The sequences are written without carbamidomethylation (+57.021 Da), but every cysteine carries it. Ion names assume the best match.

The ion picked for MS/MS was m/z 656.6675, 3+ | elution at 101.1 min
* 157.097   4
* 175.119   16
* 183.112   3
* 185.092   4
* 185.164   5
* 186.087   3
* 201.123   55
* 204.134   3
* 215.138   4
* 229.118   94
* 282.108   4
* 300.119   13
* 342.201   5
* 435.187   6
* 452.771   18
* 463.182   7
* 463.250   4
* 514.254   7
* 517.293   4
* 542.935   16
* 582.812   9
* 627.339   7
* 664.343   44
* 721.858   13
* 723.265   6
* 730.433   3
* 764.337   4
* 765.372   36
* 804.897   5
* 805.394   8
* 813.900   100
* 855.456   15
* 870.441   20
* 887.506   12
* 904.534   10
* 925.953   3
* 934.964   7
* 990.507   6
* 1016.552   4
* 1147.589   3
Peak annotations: y13++ at 813.900, b2+ at 229.118, a2+ at 201.123, y10++ at 664.343, y12++ at 765.372, y14++ at 870.441, y7++ at 452.771, y1+ at 175.119, y13+++ at 542.935, PSD internal at 300.119, y11++ at 721.858, y7-NH3+ at 887.506, y7+ at 904.534, y9++ at 582.812, y13-NH3++ at 805.394, PSDY internal at 463.182, y15++ at 934.964, PSDYME internal at 723.265, y13-H2O++ at 804.897, b3+ at 342.201, y8-NH3+ at 1016.552, PS-CO internal at 157.097, PS internal at 185.092, PSD-H2O internal at 282.108, y8++ at 517.293, y15-H2O++ at 925.953, y9-NH3+ at 1147.589
Peptide call: VELPSDYMEPYIVTRR
Confidence: 0.99
Mods: none; Molecular formula: C88H138N22O27S; Precursor mass error: -0.8 ppm; Explained intensity: 88%; Bond coverage: 10 of 15; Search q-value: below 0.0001; Measured neutral mass: 1966.981 Da

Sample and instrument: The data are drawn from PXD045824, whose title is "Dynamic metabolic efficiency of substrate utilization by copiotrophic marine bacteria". Species listed for the study: Alteromonas macleodii and Ruegeria pomeroyi DSS-3. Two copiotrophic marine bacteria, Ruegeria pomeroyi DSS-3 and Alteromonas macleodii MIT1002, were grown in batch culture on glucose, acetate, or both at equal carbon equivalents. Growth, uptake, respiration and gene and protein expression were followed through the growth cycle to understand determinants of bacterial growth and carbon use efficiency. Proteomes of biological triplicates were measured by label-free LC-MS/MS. Sample conditions: strain: DSS-3; material: cells; medium: acetate. The digestion used trypsin. The data come from Orbitrap Fusion.